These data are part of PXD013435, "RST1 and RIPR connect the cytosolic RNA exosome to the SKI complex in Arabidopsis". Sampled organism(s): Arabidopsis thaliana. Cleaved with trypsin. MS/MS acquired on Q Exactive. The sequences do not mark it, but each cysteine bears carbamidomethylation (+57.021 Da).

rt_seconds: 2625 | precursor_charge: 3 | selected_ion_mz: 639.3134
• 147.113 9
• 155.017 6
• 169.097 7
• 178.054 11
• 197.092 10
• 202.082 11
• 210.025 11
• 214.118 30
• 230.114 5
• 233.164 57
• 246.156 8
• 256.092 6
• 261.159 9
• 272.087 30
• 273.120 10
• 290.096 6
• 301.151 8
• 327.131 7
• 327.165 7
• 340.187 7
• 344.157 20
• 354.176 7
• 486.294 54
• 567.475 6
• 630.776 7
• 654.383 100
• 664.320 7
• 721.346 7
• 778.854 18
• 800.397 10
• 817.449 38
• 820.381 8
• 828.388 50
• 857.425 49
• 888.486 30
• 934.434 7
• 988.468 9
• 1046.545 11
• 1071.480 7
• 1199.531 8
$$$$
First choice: FIVDNKAGHQENTSEAR (confidence 0.99)
Matched intensity: 24%; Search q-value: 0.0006; Precursor neutral mass: 1914.918 Da
Fragment assignments: a2 at 233.164, y2 at 246.156, b2 at 261.159, y12²⁺ at 664.320, y13²⁺ at 721.346, y14²⁺ at 778.854, y15²⁺ at 828.388, y9 at 1071.480, y11 at 1199.531